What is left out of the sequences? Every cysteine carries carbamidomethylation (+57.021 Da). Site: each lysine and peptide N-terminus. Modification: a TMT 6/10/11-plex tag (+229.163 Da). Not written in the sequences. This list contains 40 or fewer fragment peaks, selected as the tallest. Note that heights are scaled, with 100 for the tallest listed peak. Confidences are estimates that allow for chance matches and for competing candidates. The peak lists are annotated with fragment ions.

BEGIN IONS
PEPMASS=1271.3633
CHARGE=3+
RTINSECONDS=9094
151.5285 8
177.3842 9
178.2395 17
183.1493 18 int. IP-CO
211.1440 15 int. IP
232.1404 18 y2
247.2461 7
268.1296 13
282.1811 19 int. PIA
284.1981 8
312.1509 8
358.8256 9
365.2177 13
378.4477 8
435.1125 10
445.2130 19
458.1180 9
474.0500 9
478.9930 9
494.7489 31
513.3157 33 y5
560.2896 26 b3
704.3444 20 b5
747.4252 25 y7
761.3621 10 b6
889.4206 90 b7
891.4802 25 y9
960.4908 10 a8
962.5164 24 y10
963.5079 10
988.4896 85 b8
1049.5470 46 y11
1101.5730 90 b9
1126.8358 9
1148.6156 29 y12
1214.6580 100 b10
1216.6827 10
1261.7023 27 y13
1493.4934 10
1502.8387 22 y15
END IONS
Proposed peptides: {"NTDGSGQVIIPIATSPTISEVQLLVSAGSPHPAIGR": "90%"}
Chemical formula: C164[13C]4H280N45[15N]O54 | Monoisotopic mass: 3811.0683 Da | Backbone bonds with an ion: 16 of 35 | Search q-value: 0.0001 | Protein: C4a anaphylatoxin (A0ABI7YU38) | Location: 528-563 | Species: Felis catus | Neutral mass: 3811.068 Da | Order not fixed by the main ion series: N1-D3, G4-S5, P11-V21, Q22-L23, G28-S29, P30-H31, P32-I34, G35-R36

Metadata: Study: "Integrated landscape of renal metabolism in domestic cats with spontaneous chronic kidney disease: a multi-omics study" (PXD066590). The sample was prepared from Felis catus. The sample: material: kidney medulla. For digestion, trypsin was used. Tandem mass spectra were obtained on Orbitrap Fusion Lumos.